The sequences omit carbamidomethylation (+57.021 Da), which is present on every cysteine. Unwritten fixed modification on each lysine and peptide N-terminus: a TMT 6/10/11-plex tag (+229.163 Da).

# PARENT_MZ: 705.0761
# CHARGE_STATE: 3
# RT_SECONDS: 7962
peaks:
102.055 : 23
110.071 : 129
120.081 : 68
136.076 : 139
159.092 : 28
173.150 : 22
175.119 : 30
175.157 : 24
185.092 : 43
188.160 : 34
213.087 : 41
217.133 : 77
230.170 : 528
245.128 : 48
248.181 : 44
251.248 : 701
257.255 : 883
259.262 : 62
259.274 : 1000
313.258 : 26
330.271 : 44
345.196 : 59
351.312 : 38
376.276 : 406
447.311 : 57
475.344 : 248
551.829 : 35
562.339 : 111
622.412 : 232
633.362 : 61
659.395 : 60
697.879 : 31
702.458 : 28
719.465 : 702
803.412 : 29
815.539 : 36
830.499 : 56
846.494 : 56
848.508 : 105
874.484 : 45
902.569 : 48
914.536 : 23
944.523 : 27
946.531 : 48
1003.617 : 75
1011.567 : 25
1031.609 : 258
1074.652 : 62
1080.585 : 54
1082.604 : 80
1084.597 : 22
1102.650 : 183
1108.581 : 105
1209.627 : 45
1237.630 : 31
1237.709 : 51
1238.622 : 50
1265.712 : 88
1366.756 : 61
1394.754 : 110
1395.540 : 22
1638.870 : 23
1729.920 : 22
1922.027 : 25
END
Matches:
  DKLSEAYEPFVK [0.99]
Elemental formula: C90[13C]12H160N17[15N]3O27 | Theoretical neutral mass: 2112.2075 Da | Intensity explained: 48% | Bond coverage: 11 of 11 | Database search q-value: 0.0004 | Protein's organism: Mytilus galloprovincialis | Precursor neutral mass: 2112.206 Da | Order not fixed by the main ion series: none
Explained peaks: y1 (376.28); y2 (475.34); y3 (622.41); y4 (719.47); y5 (848.51); y6 (1011.57); y7 (1082.60); b1 (345.20); b2 (702.46); b3 (815.54); b4 (902.57); b5 (1031.61); b6 (1102.65); b6 2+ (551.83); b7 (1265.71); b7 2+ (633.36); b8 (1394.75); b8 2+ (697.88); b10 (1638.87); y5-H2O (830.50); a5 (1003.62); a6 (1074.65); a8 (1366.76); immonium E (102.06); immonium F (120.08); immonium Y (136.08); whole tag (230.17)

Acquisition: Sample organism: Mytilus galloprovincialis. The sample: run type: fraction series; material: gills; mixed conditions: control, solvent control (acetone) and TDCPP 10 µg/L at 7 and 28 days; extract: high pH reversed-phase peptide fraction; fraction: fraction 5. Protease: trypsin. What were the spectra measured on? LTQ Orbitrap Elite.